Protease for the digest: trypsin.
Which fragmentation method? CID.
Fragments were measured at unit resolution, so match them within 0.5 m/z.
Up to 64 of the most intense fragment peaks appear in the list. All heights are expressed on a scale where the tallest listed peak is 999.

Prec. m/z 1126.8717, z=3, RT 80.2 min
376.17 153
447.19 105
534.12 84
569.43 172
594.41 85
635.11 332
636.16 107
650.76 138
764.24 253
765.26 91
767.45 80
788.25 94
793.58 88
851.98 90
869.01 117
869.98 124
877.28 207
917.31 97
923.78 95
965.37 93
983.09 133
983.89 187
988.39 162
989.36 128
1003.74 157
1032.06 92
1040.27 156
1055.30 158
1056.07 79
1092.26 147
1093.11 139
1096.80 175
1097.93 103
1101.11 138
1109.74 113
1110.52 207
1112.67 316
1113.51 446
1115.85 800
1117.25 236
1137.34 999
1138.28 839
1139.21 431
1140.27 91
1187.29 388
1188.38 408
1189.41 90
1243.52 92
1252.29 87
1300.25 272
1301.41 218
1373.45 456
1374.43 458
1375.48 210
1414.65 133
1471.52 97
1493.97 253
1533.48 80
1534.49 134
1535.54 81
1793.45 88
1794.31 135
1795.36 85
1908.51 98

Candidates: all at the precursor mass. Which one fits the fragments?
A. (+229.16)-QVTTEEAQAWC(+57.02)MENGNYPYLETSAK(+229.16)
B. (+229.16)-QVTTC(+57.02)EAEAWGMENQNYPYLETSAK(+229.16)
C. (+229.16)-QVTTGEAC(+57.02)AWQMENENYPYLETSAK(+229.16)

A ((+229.16)-QVTTEEAQAWC(+57.02)MENGNYPYLETSAK(+229.16)). How many b and y ions match? 24 for A, 13 for B and 12 for C.

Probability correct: 99%
Annotation:
- y8, 1137.34
- y8+i, 1138.28
- b10+i, 1374.43
- b10, 1373.45
- b9, 1187.29
- y4, 635.11
- b17-H2O^2, 1112.67
- y9, 1300.25
- y5, 764.24
- y9+i, 1301.41
- y6, 877.28
- y16^2, 1096.80
- y8^2, 569.43
- b7, 988.39
- y15^2, 1003.74
- y7, 1040.27
- y1, 376.17
- y9^2, 650.76
- b15^2, 983.09
- y10, 1414.65
- b7+i, 989.36
- y4+i, 636.16
- y2, 447.19
- b6, 917.31
- y11, 1471.52
- y14^2, 923.78
- b5, 788.25
- y5+i, 765.26
- y12^2, 793.58
- b13, 1793.45
- y3, 534.12
- b11, 1533.48
- b11^2, 767.45